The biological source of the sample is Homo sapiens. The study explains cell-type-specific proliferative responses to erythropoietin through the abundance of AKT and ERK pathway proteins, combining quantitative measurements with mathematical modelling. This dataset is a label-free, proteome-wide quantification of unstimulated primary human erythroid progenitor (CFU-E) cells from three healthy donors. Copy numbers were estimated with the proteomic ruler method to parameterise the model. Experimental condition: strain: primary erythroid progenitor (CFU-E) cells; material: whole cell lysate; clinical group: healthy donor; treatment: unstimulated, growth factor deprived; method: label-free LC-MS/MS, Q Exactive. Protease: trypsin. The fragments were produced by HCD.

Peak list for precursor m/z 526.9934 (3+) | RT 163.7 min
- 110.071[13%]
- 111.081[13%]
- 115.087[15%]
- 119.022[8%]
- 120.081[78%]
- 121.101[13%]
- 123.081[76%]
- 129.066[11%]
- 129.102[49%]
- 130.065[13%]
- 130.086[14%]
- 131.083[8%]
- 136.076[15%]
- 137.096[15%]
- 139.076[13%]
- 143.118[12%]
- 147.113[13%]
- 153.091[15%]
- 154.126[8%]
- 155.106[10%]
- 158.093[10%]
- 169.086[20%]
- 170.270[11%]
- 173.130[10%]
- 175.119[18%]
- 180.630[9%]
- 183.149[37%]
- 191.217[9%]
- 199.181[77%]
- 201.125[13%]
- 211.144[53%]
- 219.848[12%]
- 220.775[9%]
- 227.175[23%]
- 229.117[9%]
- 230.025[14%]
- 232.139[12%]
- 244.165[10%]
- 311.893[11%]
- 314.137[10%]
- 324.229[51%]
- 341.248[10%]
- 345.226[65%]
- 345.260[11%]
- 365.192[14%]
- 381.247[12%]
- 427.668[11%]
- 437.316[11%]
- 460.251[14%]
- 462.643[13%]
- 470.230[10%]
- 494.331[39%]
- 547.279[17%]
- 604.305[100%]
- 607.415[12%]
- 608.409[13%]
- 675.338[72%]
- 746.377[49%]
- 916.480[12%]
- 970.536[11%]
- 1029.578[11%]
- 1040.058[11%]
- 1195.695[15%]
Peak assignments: y1 175.119, y2 232.139, y3 345.226, y4 460.251, y5 547.279, y6 604.305, y7 675.338, y8 746.377, y10 916.480, y11 1029.578, b2 227.175, b3 324.229, b4 437.316, y1-NH3 158.093, a2 199.181, int PLLLG 494.331, int PLLLGL 607.415
Shortlist:
1. LLPLLLGLAAGSDLGR: firm
Modified residues: none
Molecular formula: C72H127N19O20
Monoisotopic mass: 1577.9505 Da
Mass error: +5.0 ppm
Matched intensity: 43%